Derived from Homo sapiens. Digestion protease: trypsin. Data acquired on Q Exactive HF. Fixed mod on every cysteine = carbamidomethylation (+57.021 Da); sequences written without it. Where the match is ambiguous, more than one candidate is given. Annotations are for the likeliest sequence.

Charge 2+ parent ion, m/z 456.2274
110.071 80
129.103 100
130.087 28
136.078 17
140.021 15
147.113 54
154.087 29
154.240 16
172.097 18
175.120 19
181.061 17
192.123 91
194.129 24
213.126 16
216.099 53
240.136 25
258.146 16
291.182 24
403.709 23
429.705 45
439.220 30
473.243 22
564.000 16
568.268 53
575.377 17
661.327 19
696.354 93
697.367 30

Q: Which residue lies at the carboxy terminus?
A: It is lysine (K).

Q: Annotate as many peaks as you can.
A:
147.113 → y1
439.220 → y3
568.268 → y4
696.354 → y5
216.099 → b2
473.243 → b4
129.103 → y1-H2O
130.087 → y1-NH3
258.146 → y2-H2O
403.709 → y6-H2O++
136.078 → immonium Y

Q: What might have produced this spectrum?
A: SQKEYEK
Probability: 0.90

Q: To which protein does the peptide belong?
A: Laminin subunit alpha-3 (LAMA3, Q16787), residues 2104 to 2110.

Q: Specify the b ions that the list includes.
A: b2 and b4.